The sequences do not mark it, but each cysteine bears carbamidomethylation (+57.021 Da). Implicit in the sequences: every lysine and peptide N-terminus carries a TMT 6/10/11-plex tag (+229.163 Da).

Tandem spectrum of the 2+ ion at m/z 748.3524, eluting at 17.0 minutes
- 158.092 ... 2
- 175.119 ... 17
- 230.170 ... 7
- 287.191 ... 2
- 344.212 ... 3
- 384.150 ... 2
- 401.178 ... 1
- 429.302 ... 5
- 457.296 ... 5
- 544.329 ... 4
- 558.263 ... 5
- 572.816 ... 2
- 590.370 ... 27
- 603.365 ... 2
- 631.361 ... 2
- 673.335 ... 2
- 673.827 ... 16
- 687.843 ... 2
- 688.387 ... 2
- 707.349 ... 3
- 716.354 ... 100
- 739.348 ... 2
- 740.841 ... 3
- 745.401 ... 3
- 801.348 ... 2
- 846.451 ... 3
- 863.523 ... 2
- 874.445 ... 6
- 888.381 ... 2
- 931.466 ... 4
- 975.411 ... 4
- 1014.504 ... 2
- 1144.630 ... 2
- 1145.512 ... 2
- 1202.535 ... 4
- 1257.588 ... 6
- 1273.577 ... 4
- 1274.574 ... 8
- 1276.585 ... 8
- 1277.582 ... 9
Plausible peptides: {"GGISSGGEGM(+15.99)QDR": "99%"}
PTMs: oxidation on M10 | Precursor error: -2.2 ppm | Share of listed intensity explained: 68% | Protein: A-kinase anchor protein 8 (Akap8, Q63014) | Protein's organism: Rattus norvegicus | Order not shown by the fragments: M10-D12
Explained peaks: 158.092 [y1-NH3], 175.119 [y1], 230.170 [tag ion], 287.191 [b1], 344.212 [b2], 401.178 [y3-NH3], 429.302 [a3], 457.296 [b3], 544.329 [b4], 558.263 [y5-CH4SO], 603.365 [a5], 631.361 [b5], 688.387 [b6], 716.354 [p-CH4SO++], 739.348 [p-H2O++], 745.401 [b7], 801.348 [y8-CH4SO], 846.451 [a8], 874.445 [b8], 888.381 [y9-CH4SO], 931.466 [b9], 975.411 [y10-CH4SO], 1014.504 [b10-CH4SO], 1145.512 [y12-CH4SO], 1257.588 [b12-CH4SO]

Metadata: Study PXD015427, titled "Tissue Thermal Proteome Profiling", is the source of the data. Origin (species): Rattus norvegicus. The proteins were cleaved with trypsin. Measured on Q Exactive (HCD).